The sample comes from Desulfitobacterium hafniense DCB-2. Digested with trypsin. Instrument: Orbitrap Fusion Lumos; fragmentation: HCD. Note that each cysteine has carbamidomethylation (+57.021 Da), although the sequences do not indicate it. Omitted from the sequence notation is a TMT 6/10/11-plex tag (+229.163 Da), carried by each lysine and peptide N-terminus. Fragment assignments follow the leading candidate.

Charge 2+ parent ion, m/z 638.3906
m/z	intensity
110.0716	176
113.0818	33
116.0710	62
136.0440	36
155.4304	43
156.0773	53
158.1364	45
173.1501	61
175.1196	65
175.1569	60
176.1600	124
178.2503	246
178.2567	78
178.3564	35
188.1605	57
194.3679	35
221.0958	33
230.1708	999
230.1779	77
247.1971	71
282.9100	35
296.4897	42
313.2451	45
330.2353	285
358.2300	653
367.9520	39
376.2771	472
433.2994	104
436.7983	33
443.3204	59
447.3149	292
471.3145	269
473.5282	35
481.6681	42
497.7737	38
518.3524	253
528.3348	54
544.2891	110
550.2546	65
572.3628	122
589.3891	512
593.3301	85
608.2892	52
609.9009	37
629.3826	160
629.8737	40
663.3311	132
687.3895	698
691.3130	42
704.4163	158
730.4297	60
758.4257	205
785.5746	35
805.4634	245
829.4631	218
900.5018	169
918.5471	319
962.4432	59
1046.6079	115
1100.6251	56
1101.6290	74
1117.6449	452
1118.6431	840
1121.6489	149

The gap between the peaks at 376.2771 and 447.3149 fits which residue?
The observed gap, 71.0378, agrees with the residue mass of alanine (A), 71.0371.

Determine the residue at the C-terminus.
It is lysine (K).

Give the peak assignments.
376.2771: y1 +K | 447.3149: y2 +A | 518.3524: y3 +A | 589.3891: y4 +A | 704.4163: y5 +D | 805.4634: y6 +T | 918.5471: y7 +L | 358.2300: b1 +Q | 471.3145: b2 +L | 572.3628: b3 +T | 687.3895: b4 +D | 758.4257: b5 +A | 829.4631: b6 +A | 900.5018: b7 +A | 330.2353: a1 | 443.3204: a2 | 730.4297: a5 | 629.3826: prec-H2O²⁺ | 629.8737: prec-NH3²⁺ | 230.1708: whole tag

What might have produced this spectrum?
1. QLTDAAAK - 99%

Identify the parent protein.
Polysulphide reductase NrfD (Dhaf_1511, B8FP38), residues 333 to 340.